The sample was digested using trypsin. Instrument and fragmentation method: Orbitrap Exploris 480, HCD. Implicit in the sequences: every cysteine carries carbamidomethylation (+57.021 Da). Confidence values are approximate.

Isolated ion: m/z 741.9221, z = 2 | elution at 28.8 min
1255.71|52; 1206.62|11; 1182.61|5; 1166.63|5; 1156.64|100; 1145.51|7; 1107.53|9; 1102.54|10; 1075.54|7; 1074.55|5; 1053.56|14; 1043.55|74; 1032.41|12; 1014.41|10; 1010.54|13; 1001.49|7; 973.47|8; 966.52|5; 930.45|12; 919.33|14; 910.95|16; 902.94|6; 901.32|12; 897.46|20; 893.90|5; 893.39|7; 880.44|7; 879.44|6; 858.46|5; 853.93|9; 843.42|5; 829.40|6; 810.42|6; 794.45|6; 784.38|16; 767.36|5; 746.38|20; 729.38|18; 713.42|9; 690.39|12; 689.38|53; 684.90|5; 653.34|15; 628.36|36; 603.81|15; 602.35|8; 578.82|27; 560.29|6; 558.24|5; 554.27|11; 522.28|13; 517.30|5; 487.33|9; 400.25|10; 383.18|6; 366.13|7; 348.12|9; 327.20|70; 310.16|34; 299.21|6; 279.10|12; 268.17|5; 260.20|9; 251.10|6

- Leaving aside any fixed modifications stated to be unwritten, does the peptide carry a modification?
  Yes, it carries biotinylation on K5.

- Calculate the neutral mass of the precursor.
  1481.830 Da; that is (m/z − 1.00728) times 2.

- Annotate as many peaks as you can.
  260.20 -> y2 +LK, 487.33 -> y4 +NL, 602.35 -> y5 +D, 689.38 -> y6 +S, 1043.55 -> y7 +K(+226.08), 522.28 -> y7++, 1156.64 -> y8 +I, 578.82 -> y8++, 1255.71 -> y9 +V, 628.36 -> y9++, 684.90 -> y10++ +L, 327.20 -> b3 +NLV, 794.45 -> b5 +IK(+226.08), 1206.62 -> b9-NH3, 603.81 -> b9-NH3++, 299.21 -> a3

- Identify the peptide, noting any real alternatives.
  NLVIK(+226.08)SDNLLK, probability 90%

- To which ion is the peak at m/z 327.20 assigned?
  That's b3 at m/z 327.20, in other words the first 3 residues (NLV), charge 1+.